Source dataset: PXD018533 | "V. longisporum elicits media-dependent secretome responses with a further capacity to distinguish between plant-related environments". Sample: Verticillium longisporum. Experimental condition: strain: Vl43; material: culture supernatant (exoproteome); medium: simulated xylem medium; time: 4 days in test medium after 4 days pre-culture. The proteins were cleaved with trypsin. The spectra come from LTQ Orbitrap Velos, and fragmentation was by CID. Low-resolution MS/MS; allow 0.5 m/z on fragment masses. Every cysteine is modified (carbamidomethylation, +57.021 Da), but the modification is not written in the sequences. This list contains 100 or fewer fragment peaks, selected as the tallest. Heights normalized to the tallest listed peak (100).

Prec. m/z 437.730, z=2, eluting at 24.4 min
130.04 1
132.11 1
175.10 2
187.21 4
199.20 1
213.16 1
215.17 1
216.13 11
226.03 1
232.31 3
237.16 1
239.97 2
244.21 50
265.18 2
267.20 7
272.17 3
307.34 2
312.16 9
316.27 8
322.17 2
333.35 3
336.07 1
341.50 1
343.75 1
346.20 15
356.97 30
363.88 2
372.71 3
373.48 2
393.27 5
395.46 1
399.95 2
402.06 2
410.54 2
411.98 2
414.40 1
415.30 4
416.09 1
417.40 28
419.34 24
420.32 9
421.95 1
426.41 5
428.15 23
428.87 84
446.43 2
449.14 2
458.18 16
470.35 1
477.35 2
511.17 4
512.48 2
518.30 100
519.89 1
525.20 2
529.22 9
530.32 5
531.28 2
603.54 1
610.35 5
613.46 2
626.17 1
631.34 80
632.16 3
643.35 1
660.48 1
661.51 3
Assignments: y1 +R 175.10; y2 +G 232.31; y3 +N 346.20; y4 +A 417.40; y5 +T 518.30; y6 +I 631.34; y6²⁺ 316.27; b2 +GW 244.21; b3 +I 356.97; b4 +T 458.18; b5 +A 529.22; b5-H2O 511.17; a2 216.13; prec-H2O²⁺ 428.87; y6 isotope 632.16
ID: GWITANGR
Est. probability: 0.99
Modifications: none | Formula: C38H59N13O11 | Calculated monoisotopic mass: 873.4457 Da | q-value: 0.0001